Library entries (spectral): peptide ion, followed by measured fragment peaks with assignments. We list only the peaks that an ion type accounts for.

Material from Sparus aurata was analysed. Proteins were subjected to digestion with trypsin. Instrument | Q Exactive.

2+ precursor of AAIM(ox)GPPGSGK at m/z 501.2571
(70.065 4082) imm. P
(84.081 2241) imm. K-NH3
(86.097 10000) imm. L/I
(115.086 964) a2
(127.086 272) internal GP-CO
(129.102 2466) y1-H2O
(130.086 889) y1-NH3
(143.081 927) b2
(147.112 1538) y1
(155.081 461) internal GP
(157.133 417) internal AI-CO
(185.127 262) internal AI
(204.133 430) y2
(205.063 340) internal M(ox)G
(256.164 1283) b3
(261.125 475) internal IM(ox)
(341.678 552) y8-CH4SO^2+
(373.676 615) y8^2+
(398.219 453) y9-CH4SO^2+
(403.199 287) b4
(430.219 807) y9^2+
(445.239 767) y5
(469.256 500) prec-CH4SO^2+
(542.290 1578) y6
(581.300 355) y7-H2O
(599.311 3625) y7
(682.347 908) y8-CH4SO
(746.345 1669) y8
Probability correct: 99%

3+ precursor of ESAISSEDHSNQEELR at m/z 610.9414
(175.119 4192) y1
(189.087 1235) a2
(199.071 2563) b2-H2O
(217.082 1447) b2
(270.108 1776) b3-H2O
(288.202 3660) y2
(417.245 1093) y3
(506.744 2029) y8^2+
(546.291 1879) y4
(672.293 1904) y11^2+
(706.802 2197) y12-H2O^2+
(707.304 3066) y12-H2O^2+ M+1
(715.809 9595) y12^2+
(716.310 10000) y12^2+ M+1
(788.388 1986) y6
(875.420 5806) y7
(1012.481 1309) y8
(1127.503 1511) y9
Probability correct: 99%

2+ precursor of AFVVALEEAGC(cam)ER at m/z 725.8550
(120.081 6304) imm. F
(133.044 3166) imm. C(cam)
(175.120 3126) y1
(191.119 3016) a2
(219.113 10000) b2
(318.181 5703) b3
(417.251 2622) b4
(592.251 3314) y5
(721.289 2631) y6
(850.336 7515) y7
(963.420 3227) y8
(1034.455 6609) y9
(1133.523 4017) y10
Probability correct: 99%

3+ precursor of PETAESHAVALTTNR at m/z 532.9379
(110.072 8066) imm. H
(145.097 827) internal TA-CO
(173.092 1326) internal TA
(175.119 1858) y1
(185.092 1012) internal TT-H2O
(197.103 898) internal SH-CO
(199.108 6304) a2
(203.102 2751) internal TT
(209.103 1013) internal HA
(213.087 731) internal ET-H2O
(225.098 1401) internal SH
(227.102 4138) b2
(231.098 1140) internal ET
(272.135 715) y2-NH3
(296.135 756) internal SHA
(328.150 724) b3
(367.658 1653) b7-H2O^2+
(376.664 5439) b7^2+
(390.209 936) y3
(412.182 4116) b8^2+
(461.717 807) b9^2+
(491.257 3801) y4
(491.775 1350) y9^2+
(528.230 759) b5
(535.290 781) y10^2+
(604.341 4775) y5
(615.260 1020) b6
(675.377 10000) y6
(685.852 2131) y13^2+
(741.371 866) y14-H2O^2+
(750.374 1200) y14^2+
(774.445 9043) y7
(845.482 8438) y8
(982.542 1486) y9
(1069.575 1476) y10
Probability correct: 99%